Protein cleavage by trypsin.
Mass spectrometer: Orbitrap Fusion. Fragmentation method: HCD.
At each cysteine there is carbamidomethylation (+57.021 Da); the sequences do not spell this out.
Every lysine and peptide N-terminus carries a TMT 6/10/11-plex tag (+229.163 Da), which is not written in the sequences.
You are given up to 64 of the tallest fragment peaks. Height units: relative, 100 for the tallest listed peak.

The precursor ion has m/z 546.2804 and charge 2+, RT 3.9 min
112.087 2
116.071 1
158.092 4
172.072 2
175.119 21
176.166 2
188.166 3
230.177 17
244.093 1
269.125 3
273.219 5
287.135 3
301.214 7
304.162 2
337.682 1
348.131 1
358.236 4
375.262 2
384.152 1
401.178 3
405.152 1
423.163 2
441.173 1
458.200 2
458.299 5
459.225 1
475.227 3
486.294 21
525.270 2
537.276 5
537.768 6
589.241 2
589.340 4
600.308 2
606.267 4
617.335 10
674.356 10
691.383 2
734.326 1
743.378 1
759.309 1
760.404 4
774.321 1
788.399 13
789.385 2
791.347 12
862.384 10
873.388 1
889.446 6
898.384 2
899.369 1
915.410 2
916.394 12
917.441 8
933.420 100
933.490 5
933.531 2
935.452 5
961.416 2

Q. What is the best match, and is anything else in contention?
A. AGQMGNER
How sure: 99%

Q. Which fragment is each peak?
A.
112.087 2 Imm-R-NH3
116.071 1 n/a
158.092 4 y1-NH3+
172.072 2 n/a
175.119 21 y1+
176.166 2 n/a
188.166 3 n/a
230.177 17 n/a
244.093 1 n/a
269.125 3 n/a
273.219 5 n/a
287.135 3 y2-NH3+
301.214 7 n/a
304.162 2 y2+
337.682 1 n/a
348.131 1 n/a
358.236 4 b2+
375.262 2 n/a
384.152 1 n/a
401.178 3 y3-NH3+
405.152 1 n/a
423.163 2 n/a
441.173 1 n/a
458.200 2 y4-NH3+
458.299 5 a3+
459.225 1 n/a
475.227 3 y4+
486.294 21 b3+
525.270 2 n/a
537.276 5 prec-H2O++
537.768 6 prec-NH3++
589.241 2 y5-NH3+
589.340 4 a4+
600.308 2 b4-NH3+
606.267 4 y5+
617.335 10 b4+
674.356 10 b5+
691.383 2 n/a
734.326 1 y6+
743.378 1 n/a
759.309 1 n/a
760.404 4 a6+
774.321 1 y7-NH3+
788.399 13 b6+
789.385 2 n/a
791.347 12 y7+
862.384 10 n/a
873.388 1 n/a
889.446 6 a7+
898.384 2 n/a
899.369 1 n/a
915.410 2 n/a
916.394 12 n/a
917.441 8 b7+
933.420 100 n/a
933.490 5 n/a
933.531 2 n/a
935.452 5 n/a
961.416 2 n/a

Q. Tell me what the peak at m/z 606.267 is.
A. Ion: y5+. m/z: 606.267. Corresponds to the last 5 residues (MGNER), charge 1+.

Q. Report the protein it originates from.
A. Large ribosomal subunit protein uL3 (rplC, P60440), residues 162 to 169.

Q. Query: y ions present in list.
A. y1, y2, y4, y5, y6 and y7.